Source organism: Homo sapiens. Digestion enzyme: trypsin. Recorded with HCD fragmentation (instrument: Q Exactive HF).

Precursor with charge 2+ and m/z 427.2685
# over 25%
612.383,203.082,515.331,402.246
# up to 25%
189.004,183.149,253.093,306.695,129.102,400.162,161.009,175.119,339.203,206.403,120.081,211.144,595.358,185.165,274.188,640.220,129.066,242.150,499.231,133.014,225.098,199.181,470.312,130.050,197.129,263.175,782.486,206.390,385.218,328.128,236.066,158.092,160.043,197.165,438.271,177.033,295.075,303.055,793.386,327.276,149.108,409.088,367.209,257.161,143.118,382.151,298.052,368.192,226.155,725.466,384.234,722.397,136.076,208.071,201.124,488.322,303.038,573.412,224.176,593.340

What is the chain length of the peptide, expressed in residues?
A total of 8 residues.

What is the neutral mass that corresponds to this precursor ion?
By the relation M = (m/z − 1.00728) × 2, M is 852.522 Da.

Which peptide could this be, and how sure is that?
AGLPLQVR
How sure: firm

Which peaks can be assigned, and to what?
129.066 -> b2, 158.092 -> y1-NH3, 175.119 -> y1, 183.149 -> int LP-CO, 211.144 -> int LP, 242.150 -> b3, 257.161 -> y2-NH3, 274.188 -> y2, 306.695 -> y5++, 339.203 -> b4, 384.234 -> y3-H2O, 385.218 -> y3-NH3, 402.246 -> y3, 438.271 -> int PLQV, 515.331 -> y4, 595.358 -> y5-NH3, 612.383 -> y5, 725.466 -> y6, 782.486 -> y7

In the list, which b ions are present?
b2, b3 and b4.